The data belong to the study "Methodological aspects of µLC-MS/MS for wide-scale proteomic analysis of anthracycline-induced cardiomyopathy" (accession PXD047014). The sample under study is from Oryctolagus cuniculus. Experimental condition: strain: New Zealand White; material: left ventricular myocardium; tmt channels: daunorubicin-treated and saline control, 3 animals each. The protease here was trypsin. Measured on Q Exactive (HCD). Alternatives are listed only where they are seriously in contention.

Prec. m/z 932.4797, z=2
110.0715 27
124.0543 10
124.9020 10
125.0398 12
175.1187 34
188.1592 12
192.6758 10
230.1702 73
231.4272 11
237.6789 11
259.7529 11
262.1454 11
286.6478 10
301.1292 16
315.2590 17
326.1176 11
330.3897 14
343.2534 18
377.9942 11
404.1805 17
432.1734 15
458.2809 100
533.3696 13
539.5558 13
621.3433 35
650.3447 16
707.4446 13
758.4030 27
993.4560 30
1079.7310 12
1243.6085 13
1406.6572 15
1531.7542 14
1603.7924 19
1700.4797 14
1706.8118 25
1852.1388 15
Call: [TMT6plex]-LDYHISVQNMMQR (prob. 99%)
PTMs: a TMT 6/10/11-plex tag on the N-terminus
Elemental formula: C77[13C]4H131N22[15N]O23S2
Calculated monoisotopic mass: 1862.9334 Da
Error: +6.1 ppm
Share of listed intensity explained: 60%
Bond coverage: 8 of 12
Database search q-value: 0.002
Precursor neutral mass: 1862.945 Da
Assignments: b2+ 458.2809, cleaved tag 230.1702, b3+ 621.3433, y1+ 175.1187, y8+ 993.4560, Imm-H 110.0715, b4+ 758.4030, b1+ 343.2534, y6++ 404.1805, a1+ 315.2590, b9++ 650.3447, int. YH 301.1292, y11+ 1406.6572, y10+ 1243.6085